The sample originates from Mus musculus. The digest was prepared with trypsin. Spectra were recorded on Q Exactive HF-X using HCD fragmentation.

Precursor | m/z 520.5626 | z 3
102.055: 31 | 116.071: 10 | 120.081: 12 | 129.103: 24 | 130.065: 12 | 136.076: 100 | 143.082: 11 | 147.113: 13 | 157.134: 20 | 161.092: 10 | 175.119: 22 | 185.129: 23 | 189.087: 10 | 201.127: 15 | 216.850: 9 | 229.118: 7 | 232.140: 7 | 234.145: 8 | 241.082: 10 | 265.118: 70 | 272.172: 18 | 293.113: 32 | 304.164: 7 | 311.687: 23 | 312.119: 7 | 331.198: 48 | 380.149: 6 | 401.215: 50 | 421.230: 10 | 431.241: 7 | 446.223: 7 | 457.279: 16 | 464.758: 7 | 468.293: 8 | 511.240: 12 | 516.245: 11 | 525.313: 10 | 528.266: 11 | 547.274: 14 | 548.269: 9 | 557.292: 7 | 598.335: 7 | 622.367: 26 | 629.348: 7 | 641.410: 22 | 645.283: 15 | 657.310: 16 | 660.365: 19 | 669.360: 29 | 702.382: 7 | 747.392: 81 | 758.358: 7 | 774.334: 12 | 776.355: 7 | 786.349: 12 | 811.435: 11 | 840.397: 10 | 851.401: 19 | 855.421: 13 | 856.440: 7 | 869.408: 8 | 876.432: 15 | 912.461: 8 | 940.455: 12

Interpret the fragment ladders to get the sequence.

Precursor at m/z 520.5626 and 3+, hence neutral mass 1558.666 Da.

y series (read from the C-terminus; start 19.018, water plus a proton):
y1 175.119: +156.101 = R
y2 304.164: +129.045 = E
y3 401.215: +97.051 = P
y4 516.245: +115.030 = D
y5 645.283: +129.038 = E
y6 774.334: +129.051 = E
Going from the last y ion to the whole peptide (MH+): 785.34 = a gap of unknown composition

The b-ion series, read from the N-terminus, with a start of 1.007 (one proton):
b(n) 528.266: +527.259 = a gap of unknown composition
b(n) 657.310: +129.044 = E
b(n) 786.349: +129.039 = E

These steps get as far as {527.259}EEEEDPER, leaving the gaps open.

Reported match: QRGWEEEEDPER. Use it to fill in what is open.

527.259 Da is QRGW, whose residues add up to 527.260.
Total: 1558.665 Da calculated, 1558.666 Da from the precursor.

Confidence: 99%
Peak labels: 175.119 y1 +R, 304.164 y2 +E, 401.215 y3 +P, 516.245 y4 +D, 645.283 y5 +E, 774.334 y6 +E, 528.266 b4, 657.310 b5 +E, 786.349 b6 +E, 511.240 b4-NH3, 758.358 a6, 102.055 immonium E
Apparently also in the isolation window: YESLTDPSK/2 at m/z 520.25, with 147.113 y1, 234.145 y2, 293.113 b2, 331.198 y3, 380.149 b3, 446.223 y4, 547.274 y5, 747.392 y7, 876.432 y8